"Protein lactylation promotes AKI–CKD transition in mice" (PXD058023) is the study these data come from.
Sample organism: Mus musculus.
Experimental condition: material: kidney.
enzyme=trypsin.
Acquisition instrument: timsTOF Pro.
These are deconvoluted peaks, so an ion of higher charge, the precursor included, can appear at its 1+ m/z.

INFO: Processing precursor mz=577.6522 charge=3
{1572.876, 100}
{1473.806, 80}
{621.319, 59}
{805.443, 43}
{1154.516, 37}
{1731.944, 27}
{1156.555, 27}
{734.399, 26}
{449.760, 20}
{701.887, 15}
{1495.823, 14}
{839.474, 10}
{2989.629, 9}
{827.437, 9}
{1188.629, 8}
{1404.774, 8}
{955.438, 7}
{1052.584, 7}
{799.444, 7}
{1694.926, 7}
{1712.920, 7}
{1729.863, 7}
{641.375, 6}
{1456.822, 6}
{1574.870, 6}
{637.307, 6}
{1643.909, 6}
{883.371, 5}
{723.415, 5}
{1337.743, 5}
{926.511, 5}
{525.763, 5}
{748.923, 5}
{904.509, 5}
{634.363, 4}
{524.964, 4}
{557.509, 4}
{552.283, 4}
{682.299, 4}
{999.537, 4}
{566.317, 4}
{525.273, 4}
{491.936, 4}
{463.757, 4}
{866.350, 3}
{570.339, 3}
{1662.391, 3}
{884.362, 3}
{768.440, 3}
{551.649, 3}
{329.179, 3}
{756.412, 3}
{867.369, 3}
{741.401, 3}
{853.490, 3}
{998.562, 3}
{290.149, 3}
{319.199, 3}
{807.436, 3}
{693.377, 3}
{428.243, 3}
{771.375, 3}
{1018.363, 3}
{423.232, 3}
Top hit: SAVAK[hydroxyisobutyryl]HFVALSTNTAK [good, 90%]
PTMs: hydroxyisobutyrylation on K5 | Elemental formula: C77H127N21O24 | Matched intensity: 55% | Backbone bonds with an ion: 10 of 15 | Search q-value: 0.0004 | Measured neutral mass: 1729.935 Da | Cleavage: one end was not made by the enzyme | Residues the ladder does not order: H6-F7, S11-N13, T14-K16
Explained peaks:
- 319.199: y3
- 329.179: b4
- 423.232: int. AK[hydroxyisobutyryl]H
- 463.757: b8^2
- 491.936: y13^3
- 524.964: y14^3
- 621.319: y6
- 693.377: y12-NH3^2
- 701.887: y12^2
- 734.399: y7
- 799.444: a7
- 805.443: y8
- 827.437: b7
- 904.509: y9
- 926.511: b8
- 1188.629: y11
- 1473.806: y13
- 1572.876: y14
- 1643.909: y15